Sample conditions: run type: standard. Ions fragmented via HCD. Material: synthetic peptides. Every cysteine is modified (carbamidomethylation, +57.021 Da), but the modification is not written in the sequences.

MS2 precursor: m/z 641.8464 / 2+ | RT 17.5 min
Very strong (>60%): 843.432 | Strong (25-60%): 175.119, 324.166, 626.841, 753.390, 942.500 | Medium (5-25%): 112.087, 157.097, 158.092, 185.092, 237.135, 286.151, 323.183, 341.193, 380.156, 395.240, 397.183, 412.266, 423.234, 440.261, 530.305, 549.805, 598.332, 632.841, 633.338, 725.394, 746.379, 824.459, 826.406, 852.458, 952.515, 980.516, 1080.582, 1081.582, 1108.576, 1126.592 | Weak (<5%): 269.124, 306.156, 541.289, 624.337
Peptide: SPRVPSEVQQR
Chance of being right: 0.99
Could also be: -
Modified residues: none; Calculated monoisotopic mass: 1281.6789 Da; Precursor mass error: -0.5 ppm; Matched intensity: 83%; Observed mass: 1281.678 Da; Stretches of unproven order: S6-E7
Fragment matches: Imm-R-NH3 112.087, a2 157.097, y1-NH3 158.092, y1 175.119, b2 185.092, y2-NH3 286.151, b3-H2O 323.183, b3-NH3 324.166, b3 341.193, a4 412.266, b4-NH3 423.234, b4 440.261, y4 530.305, y9-NH3(2+) 541.289, y9(2+) 549.805, y10(2+) 598.332, parent-H2O(2+) 632.841, parent-NH3(2+) 633.338, a7 725.394, y6 746.379, b7 753.390, a8 824.459, y7-NH3 826.406, y7 843.432, b8 852.458, y8 942.500, a9 952.515, b9 980.516, y9-H2O 1080.582, y9-NH3 1081.582, b10 1108.576